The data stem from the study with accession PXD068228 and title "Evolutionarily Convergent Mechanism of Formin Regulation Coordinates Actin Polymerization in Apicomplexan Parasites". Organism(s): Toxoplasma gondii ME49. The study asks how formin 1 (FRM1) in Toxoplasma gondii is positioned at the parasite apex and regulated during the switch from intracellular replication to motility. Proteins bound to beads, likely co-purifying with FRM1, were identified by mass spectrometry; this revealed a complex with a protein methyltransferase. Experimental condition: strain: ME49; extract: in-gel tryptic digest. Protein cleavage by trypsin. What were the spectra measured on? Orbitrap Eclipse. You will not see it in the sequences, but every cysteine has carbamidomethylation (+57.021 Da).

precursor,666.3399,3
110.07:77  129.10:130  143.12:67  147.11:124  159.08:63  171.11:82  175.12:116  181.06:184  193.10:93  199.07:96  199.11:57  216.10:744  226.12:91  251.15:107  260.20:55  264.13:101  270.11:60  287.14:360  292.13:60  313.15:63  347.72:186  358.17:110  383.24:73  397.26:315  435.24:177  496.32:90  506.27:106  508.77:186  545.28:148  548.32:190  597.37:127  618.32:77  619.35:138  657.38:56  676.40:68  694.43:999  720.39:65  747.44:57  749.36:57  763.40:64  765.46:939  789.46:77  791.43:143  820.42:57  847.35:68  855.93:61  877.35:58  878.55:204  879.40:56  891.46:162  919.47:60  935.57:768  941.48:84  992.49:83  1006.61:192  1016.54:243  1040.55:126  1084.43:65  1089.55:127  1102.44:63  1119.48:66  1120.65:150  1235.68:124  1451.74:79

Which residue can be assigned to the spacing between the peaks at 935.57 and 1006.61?
Peak-to-peak difference 71.04; matches alanine (A), residue mass 71.04.

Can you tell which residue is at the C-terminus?
Lysine (K)

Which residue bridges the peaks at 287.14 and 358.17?
Spacing 71.03 -> alanine (A), residue mass 71.04.

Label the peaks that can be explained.
147.11 is y1 +K, 260.20 is y2 +I, 397.26 is y3 +H, 496.32 is y4 +V, 597.37 is y5 +T, 694.43 is y6 +P, 347.72 is y6²⁺, 765.46 is y7 +A, 383.24 is y7²⁺, 878.55 is y8 +I, 935.57 is y9 +G, 1006.61 is y10 +A, 1120.65 is y11 +N, 1235.68 is y12 +D, 820.42 is y16²⁺, 855.93 is y17²⁺ +A, 891.46 is y18²⁺ +A, 216.10 is b2 +SQ, 287.14 is b3 +A, 358.17 is b4 +A, 877.35 is b9, 129.10 is y1-H2O, 199.07 is b2-NH3, 270.11 is b3-NH3, 143.12 is internal-GI-CO, 159.08 is internal-AS, 171.11 is internal-GI, 199.11 is internal-PT, 251.15 is internal-HI, 435.24 is internal-PTVH, 548.32 is internal-PTVHI, 110.07 is immonium H

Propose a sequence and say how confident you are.
SQAASTSEDNAGIAPTVHIK (confidence 0.99)

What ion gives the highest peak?
That peak, m/z 694.43, is y6: the last 6 residues (PTVHIK), charge 1+.

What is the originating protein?
Uncharacterized protein (TGME49_280590, A0A125YM71), residues 1046 to 1065.